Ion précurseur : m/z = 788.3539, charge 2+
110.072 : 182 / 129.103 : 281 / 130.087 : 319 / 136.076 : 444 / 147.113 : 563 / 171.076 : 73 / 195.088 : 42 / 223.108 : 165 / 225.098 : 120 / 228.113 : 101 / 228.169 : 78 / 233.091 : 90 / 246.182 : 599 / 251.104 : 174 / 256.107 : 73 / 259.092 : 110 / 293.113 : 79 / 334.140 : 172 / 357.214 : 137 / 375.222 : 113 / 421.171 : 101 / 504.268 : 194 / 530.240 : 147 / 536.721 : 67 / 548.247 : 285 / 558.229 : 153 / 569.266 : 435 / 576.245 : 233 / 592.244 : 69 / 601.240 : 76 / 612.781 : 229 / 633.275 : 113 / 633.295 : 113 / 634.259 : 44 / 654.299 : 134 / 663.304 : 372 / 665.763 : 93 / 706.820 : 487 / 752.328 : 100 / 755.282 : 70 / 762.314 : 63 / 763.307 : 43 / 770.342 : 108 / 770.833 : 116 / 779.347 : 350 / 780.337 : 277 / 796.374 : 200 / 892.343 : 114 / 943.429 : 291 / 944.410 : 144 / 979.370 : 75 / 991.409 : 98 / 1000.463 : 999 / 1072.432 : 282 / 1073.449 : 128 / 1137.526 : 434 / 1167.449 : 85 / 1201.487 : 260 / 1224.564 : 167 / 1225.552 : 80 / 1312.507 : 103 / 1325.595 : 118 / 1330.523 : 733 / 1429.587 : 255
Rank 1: YSTSHGFYEEEVK
Est. probability: 99%
Chemical formula: C71H98N16O25 | Share of listed intensity explained: 86% | Bond coverage: 11 of 12 | From protein: Ethylmalonyl-CoA decarboxylase (ECHDC1, Q9NTX5) | Species: Homo sapiens | Measured neutral mass: 1574.693 Da | Order not shown by the fragments: Y8-E9
Assignments:
y8	1000.463
b11	1330.523
y2	246.182
y1	147.113
y12(2+)	706.820
Y immonium	136.076
y9(2+)	569.266
y9	1137.526
y11(2+)	663.304
precursor-H2O(2+)	779.347
y1-NH3	130.087
y7	943.429
a5	548.247
b9	1072.432
y1-H2O	129.103
b7	780.337
b10	1201.487
b12	1429.587
b5	576.245
y10(2+)	612.781
y6	796.374
y4	504.268
H immonium	110.072
b2	251.104
b3-H2O	334.140
y10	1224.564
a2	223.108
b5-H2O	558.229
y3-H2O	357.214
y11-H2O(2+)	654.299
int SH	225.098
y11	1325.595
y3	375.222
int EE	259.092
b11-H2O	1312.507
b4-H2O	421.171
b11(2+)	665.763
b2-H2O	233.091
int YE	293.113
y2-H2O	228.169
b10(2+)	601.240
b10-H2O(2+)	592.244
b9(2+)	536.721
b7-H2O	762.314
int HG	195.088

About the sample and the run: Origin (species): Homo sapiens. The peptide ions were fragmented by HCD.